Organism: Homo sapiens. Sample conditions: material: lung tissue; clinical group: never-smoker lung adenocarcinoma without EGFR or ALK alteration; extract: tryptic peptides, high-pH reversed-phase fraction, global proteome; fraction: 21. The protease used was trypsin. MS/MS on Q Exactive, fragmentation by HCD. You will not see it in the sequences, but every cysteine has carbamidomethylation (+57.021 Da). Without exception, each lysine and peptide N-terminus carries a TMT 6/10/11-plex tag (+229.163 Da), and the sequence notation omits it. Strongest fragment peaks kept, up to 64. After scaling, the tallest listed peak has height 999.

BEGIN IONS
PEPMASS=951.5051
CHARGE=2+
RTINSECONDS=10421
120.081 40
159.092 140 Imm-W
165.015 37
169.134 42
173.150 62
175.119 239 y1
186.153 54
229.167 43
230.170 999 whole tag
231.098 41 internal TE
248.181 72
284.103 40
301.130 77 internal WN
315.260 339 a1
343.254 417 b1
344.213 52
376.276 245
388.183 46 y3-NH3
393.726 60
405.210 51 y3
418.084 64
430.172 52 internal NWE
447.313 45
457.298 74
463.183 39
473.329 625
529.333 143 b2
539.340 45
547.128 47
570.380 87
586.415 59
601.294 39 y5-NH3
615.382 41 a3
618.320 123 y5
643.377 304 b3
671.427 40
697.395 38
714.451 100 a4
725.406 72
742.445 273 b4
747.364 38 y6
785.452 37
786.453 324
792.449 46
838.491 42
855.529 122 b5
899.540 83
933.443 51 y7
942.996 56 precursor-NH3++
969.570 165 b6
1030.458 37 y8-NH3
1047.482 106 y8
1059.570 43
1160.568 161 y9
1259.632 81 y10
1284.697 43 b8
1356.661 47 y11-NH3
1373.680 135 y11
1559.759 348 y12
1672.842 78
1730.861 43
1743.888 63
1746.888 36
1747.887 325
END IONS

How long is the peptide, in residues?
It has 13 residues.

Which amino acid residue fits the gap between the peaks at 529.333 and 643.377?
That is a gap of 114.044, so it matches asparagine (N) (residue mass 114.043).

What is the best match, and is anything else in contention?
{"IWNVINWENVTER": "99%"}

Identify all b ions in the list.
b1, b2, b3, b4, b5, b6 and b8.